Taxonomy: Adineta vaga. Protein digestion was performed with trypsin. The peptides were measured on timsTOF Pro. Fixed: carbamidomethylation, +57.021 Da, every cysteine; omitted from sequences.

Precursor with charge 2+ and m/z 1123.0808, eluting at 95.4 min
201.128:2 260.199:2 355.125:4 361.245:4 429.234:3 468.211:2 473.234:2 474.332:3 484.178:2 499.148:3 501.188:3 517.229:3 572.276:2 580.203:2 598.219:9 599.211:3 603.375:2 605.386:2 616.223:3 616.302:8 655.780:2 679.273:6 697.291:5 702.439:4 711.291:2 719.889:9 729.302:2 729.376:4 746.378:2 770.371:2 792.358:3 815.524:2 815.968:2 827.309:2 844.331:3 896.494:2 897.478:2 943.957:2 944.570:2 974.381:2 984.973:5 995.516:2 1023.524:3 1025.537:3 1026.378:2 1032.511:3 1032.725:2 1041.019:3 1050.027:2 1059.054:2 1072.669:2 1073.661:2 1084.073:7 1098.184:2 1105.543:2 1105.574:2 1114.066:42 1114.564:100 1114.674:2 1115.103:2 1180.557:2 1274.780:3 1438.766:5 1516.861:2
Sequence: QAGDEDLDESIKELVEITLK - 0.99
Precursor mass error: +4.3 ppm
Share of listed intensity explained: 65%
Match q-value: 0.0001
Stretches of unproven order: G3-E5, E9-I11
What each peak is: 1114.564 precursor-NH3++ | 1114.066 precursor-H2O++ | 598.219 b6-H2O | 984.973 b18-NH3++ | 702.439 y6 | 355.125 b4-NH3 | 361.245 y3 | 616.223 b6 | 474.332 y4 | 844.331 b8 | 501.188 b5 | 1023.524 y18++ | 1041.019 b19-H2O++ | 711.291 b7-H2O | 944.570 y8 | 1059.054 y19++ | 815.524 y7 | 260.199 y2 | 1516.861 y13 | 729.302 b7 | 603.375 y5 | 827.309 b8-NH3 | 1050.027 b19++ | 1072.669 y9